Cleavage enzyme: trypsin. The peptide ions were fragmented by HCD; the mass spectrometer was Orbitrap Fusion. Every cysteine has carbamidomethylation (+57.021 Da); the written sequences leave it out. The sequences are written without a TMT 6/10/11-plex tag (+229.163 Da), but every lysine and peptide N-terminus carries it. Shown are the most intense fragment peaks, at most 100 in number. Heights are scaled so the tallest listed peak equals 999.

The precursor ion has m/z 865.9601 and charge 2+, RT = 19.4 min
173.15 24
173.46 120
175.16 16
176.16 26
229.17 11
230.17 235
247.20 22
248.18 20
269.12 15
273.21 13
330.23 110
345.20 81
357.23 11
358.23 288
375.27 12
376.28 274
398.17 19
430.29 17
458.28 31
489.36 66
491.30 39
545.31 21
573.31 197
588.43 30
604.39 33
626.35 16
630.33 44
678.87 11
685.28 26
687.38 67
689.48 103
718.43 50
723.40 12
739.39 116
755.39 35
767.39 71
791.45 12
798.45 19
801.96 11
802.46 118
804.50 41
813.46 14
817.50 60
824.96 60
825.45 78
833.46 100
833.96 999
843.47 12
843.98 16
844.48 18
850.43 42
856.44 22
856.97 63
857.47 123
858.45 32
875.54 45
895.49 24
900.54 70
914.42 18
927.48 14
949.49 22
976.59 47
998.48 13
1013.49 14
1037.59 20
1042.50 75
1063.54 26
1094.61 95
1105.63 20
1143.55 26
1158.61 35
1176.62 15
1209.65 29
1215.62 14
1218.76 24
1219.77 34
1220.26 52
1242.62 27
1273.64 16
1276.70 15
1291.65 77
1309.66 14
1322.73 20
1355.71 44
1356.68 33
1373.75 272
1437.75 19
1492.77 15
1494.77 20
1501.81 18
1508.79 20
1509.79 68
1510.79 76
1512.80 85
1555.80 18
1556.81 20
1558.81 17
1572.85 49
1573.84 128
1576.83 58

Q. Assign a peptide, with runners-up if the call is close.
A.
- DIDGHM(+15.99)VNLDK [99%]

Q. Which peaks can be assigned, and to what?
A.
cleaved tag: 230.17
b_1: 345.20
y_1: 376.28
a_2: 430.29
b_2: 458.28
y_2: 491.30
a_3: 545.31
b_3: 573.31
y_3: 604.39
b_4: 630.33
y_4: 718.43
a_5: 739.39
b_5: 767.39
y_5: 817.50
p-CH4SO²⁺: 833.96
b_6-CH4SO: 850.43
y_6-CH4SO: 900.54
b_6: 914.42
b_7-CH4SO: 949.49
b_7: 1013.49
y_7-CH4SO: 1037.59
b_8-CH4SO: 1063.54
y_8-CH4SO: 1094.61
y_8: 1158.61
b_9-CH4SO: 1176.62
y_9: 1273.64
b_10-CH4SO: 1291.65
y_10-CH4SO: 1322.73

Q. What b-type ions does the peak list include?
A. b1, b2, b3, b4, b5, b6 and b7.

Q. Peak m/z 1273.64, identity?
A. The ion y_9 gives the peak at m/z 1273.64; it corresponds to the last 9 residues (DGHMVNLDK), charge 1+.